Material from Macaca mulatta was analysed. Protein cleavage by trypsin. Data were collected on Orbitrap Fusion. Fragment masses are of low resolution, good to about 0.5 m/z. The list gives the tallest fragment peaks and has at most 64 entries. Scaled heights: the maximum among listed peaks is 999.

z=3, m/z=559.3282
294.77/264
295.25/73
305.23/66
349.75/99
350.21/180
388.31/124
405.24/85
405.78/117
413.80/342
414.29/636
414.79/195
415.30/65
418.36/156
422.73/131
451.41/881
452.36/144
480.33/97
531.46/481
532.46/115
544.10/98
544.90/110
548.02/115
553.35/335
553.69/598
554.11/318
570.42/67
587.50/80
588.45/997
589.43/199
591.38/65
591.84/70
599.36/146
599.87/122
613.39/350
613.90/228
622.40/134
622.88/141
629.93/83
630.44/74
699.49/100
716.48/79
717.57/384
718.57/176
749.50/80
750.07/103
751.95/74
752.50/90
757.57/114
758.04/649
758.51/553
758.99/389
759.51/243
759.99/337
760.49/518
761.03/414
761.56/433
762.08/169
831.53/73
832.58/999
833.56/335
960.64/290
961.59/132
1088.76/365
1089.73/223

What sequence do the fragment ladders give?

The neutral mass is 1674.963 Da for the 3+ precursor at m/z 559.3282.

The y ions, taken from the C-terminus, build up from water plus a proton (19.018):
y1 451.41: +432.39 = K(+304.21)
y2 588.45: +137.04 = H
y3 716.48: +128.03 = Q
MH+ - last y ion: 959.49 = a stretch of undetermined residues

b ladder, read from the N-terminal end, beginning with a proton (1.007):
b1 418.36: +417.35 = L/I with the terminal +304.21
b2 531.46: +113.10 = L/I
b3 717.57: +186.11 = W
b4 832.58: +115.01 = D
b5 960.64: +128.06 = Q
b6 1088.76: +128.12 = Q
Remaining mass between the last b ion and MH+ - H2O: 569.20 = a gap that fits H + K(+304.21) (order open)

The spectrum matches (+304.21)-LLWDQQHK(+304.21), whose calculated mass is 1674.970 Da. The ladders do not distinguish L from I.

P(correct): 99%
Peak identities: 451.41 y1 | 588.45 y2 | 294.77 y2(2+) | 716.48 y3 | 422.73 y4(2+) | 480.33 y5(2+) | 629.93 y7(2+) | 418.36 b1 | 531.46 b2 | 717.57 b3 | 832.58 b4 | 960.64 b5 | 1088.76 b6 | 544.90 b6(2+) | 613.39 b7(2+) | 570.42 y2-H2O | 699.49 b3-H2O or y3-NH3 | 553.69 precursor-H2O(3+) | 452.36 y1 13C | 532.46 b2 13C | 589.43 y2 13C | 718.57 b3 13C | 833.56 b4 13C | 961.59 b5 13C | 1089.73 b6 13C